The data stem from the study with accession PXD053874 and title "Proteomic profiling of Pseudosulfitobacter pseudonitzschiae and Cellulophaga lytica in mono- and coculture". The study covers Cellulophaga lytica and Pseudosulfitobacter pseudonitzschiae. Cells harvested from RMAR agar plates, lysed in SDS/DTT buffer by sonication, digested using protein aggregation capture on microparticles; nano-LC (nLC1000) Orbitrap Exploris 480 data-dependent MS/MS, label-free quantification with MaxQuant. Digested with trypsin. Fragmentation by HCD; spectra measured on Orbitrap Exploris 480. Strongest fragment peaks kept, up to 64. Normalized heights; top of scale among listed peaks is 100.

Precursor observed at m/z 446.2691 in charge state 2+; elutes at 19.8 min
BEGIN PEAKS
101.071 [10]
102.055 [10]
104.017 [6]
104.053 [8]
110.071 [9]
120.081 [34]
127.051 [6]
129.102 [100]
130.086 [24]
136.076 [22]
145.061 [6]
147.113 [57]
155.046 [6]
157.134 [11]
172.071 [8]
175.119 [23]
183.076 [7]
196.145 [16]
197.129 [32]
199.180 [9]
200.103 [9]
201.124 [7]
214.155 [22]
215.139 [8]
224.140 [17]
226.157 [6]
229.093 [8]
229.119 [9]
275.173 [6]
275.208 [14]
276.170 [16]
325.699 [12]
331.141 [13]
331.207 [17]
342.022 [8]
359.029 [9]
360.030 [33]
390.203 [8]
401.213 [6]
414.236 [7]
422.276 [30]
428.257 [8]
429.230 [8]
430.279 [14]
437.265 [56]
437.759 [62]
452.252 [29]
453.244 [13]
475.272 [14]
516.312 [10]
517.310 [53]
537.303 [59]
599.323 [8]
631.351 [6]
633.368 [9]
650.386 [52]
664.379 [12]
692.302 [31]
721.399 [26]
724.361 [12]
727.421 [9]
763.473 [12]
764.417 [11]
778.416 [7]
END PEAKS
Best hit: QLIDFKK, firm
Formula: C42H70N10O11; Bond coverage: 6 of 6; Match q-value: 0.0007; Source protein: Glutamine synthetase catalytic region (Celly_2397, F0RH10); Species: Cellulophaga lytica; Measured neutral mass: 890.524 Da; Order not fixed by the main ion series: none
Peaks accounted for:
129.102: y1-H2O
437.759: parent-NH3^2
537.303: y4
147.113: y1
437.265: parent-H2O^2
650.386: y5
120.081: immonium F
422.276: y3
452.252: b4-H2O
130.086: y1-NH3
214.155: a2
224.140: b2-H2O
276.170: int FK
275.208: y2
325.699: y5^2
763.473: y6
101.071: a1
727.421: b6-H2O
229.119: int ID
599.323: b5-H2O
201.124: int ID-CO